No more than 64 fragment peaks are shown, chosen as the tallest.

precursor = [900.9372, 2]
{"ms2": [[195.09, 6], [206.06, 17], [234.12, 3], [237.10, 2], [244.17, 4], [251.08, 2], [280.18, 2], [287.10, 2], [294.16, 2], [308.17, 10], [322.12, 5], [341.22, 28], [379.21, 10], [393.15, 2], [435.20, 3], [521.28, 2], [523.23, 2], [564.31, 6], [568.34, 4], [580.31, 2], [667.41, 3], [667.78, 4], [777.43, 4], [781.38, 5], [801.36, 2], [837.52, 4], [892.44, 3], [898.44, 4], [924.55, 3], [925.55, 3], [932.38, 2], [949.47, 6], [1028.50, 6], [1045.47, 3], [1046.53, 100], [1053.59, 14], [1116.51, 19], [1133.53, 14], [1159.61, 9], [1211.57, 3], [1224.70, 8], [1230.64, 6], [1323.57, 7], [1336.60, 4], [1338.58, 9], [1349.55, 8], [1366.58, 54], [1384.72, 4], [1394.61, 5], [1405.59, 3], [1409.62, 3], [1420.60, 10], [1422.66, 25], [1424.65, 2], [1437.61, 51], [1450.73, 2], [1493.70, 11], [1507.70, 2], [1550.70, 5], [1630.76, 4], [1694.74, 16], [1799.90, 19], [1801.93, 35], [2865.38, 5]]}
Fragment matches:
280.18,a2
308.17,b2
379.21,b3
564.31,y4
898.44,y7
1211.57,y10
1422.66,y12
1493.70,y13
1630.76,y14
Top hit: [Carbamidomethyl]-IHAPNPTDGYNEIFR
Match confidence: possible, 45%
Lower-ranked matches: IH[Carbamidomethyl]APNPTDGYNEIFR, unlikely, 25%
Localization is not certain.

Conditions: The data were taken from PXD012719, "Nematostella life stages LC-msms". organism=Nematostella vectensis. Cleavage enzyme: trypsin. The instrument was Q Exactive. Fragment m/z values are singly charged equivalents where a charge could be assigned, and as recorded otherwise.